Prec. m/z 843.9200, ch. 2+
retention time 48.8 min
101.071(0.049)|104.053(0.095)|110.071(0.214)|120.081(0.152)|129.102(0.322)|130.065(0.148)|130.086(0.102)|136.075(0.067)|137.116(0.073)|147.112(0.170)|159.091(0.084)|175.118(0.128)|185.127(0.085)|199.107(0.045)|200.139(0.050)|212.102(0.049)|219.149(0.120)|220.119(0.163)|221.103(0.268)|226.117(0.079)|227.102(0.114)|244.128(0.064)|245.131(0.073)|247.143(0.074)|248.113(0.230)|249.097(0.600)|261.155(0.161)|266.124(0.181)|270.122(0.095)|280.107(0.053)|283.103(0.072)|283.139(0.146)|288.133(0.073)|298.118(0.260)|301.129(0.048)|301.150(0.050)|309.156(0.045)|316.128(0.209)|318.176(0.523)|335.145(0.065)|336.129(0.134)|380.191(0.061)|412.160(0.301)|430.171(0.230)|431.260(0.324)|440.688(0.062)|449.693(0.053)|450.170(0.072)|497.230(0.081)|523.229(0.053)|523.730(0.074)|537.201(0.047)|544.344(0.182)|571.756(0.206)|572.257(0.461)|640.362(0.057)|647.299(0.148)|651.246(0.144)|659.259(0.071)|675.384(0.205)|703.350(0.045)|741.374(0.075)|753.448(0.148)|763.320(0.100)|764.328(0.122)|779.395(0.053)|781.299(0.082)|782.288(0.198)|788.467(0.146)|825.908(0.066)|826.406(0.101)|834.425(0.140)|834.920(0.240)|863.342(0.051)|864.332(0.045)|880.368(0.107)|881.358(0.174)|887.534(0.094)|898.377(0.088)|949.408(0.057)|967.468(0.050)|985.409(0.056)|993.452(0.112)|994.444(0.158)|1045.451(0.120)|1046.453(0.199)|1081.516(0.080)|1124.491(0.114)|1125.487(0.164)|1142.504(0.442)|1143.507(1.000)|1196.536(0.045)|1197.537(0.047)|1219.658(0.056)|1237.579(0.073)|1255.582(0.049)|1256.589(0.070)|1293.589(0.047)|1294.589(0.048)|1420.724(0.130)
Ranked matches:
* QHSNSNMVIMLIGNK picked at isotope +1: good, 90%
Modified residues: none
Elemental formula: C70H120N22O22S2
Calculated monoisotopic mass: 1684.8389 Da
Protein's organism: Homo sapiens
Order not shown by the fragments: S3-N4, S5-M7
Fragment assignments: y1 at 147.11, y2 at 261.16, y3 at 318.18, y4 at 431.26, y5 at 544.34, y6 at 675.38, y7 at 788.47, y8 at 887.53, y11 at 1219.66, y13 at 1420.72, y14++ at 779.40, b2 at 266.12, b8 at 898.38, b8++ at 449.69, b10 at 1142.50, b10++ at 571.76, b11 at 1255.58, y1-H2O at 129.10, y1-NH3 at 130.09, y2-NH3 at 244.13, y3-NH3 at 301.15, b2-H2O at 248.11, b2-NH3 at 249.10, b3-H2O at 335.15, b3-NH3 at 336.13, b4-NH3 at 450.17, b5-NH3 at 537.20, b6-NH3 at 651.25, b7-H2O at 781.30, b7-NH3 at 782.29, b8-H2O at 880.37, b8-NH3 at 881.36, b8-H2O++ at 440.69, b9-H2O at 993.45, b9-NH3 at 994.44, b9-H2O++ at 497.23, b10-H2O at 1124.49, b10-NH3 at 1125.49, b11-H2O at 1237.58, a1 at 101.07, p-H2O++ at 834.43, int. IM at 245.13, imm(M) at 104.05, imm(H) at 110.07, b10++ iso1 at 572.26, p-H2O++ iso1 at 834.92, b10 iso1 at 1143.51, b11 iso1 at 1256.59

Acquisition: Sample origin: Homo sapiens. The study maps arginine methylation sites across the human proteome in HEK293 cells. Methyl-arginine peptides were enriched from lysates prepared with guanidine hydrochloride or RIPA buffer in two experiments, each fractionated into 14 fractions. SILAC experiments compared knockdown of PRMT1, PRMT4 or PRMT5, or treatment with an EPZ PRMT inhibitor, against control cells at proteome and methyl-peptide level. Sample conditions: strain: HEK293; material: cells; extract: total proteome; method: SILAC labelling; fraction: 09. Cleavage enzyme: trypsin. The technique used to fragment the peptides was HCD.